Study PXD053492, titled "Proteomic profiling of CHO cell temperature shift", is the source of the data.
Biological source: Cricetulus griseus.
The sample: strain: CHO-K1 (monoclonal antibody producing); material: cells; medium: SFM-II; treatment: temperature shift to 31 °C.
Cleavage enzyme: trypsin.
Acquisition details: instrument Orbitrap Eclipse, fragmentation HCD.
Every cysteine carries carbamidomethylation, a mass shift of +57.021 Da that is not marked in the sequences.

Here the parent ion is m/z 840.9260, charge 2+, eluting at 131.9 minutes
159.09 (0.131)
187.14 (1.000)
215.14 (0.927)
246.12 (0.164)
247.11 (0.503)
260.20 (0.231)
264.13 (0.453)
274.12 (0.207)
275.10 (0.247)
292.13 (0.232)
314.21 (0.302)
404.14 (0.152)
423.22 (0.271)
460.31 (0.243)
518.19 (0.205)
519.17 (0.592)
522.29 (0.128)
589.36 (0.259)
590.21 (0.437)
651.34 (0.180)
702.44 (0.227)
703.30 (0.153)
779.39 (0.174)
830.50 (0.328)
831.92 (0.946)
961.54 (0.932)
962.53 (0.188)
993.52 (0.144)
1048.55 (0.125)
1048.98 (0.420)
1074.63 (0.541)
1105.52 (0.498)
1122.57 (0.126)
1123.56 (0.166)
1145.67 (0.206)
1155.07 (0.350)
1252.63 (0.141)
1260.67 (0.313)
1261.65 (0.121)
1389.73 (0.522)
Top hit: QYEDALMQLESILK
Match confidence: 99%
Molecular formula: C74H121N17O25S; Error: -3.9 ppm; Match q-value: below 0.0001; Protein: Cytochrome P450 20A1 isoform X3 (LOC100768685, A0A9J7F765); Protein's organism: Cricetulus griseus; Precursor neutral mass: 1679.837 Da
Peak assignments:
m/z 260.20: y2
m/z 460.31: y4
m/z 589.36: y5
m/z 702.44: y6
m/z 830.50: y7
m/z 961.54: y8
m/z 1074.63: y9
m/z 1145.67: y10
m/z 1260.67: y11
m/z 1389.73: y12
m/z 292.13: b2
m/z 274.12: b2-H2O
m/z 275.10: b2-NH3
m/z 404.14: b3-NH3
m/z 518.19: b4-H2O
m/z 519.17: b4-NH3
m/z 590.21: b5-NH3
m/z 703.30: b6-NH3
m/z 264.13: a2
m/z 831.92: parent-H2O^2+
m/z 314.21: internal-SIL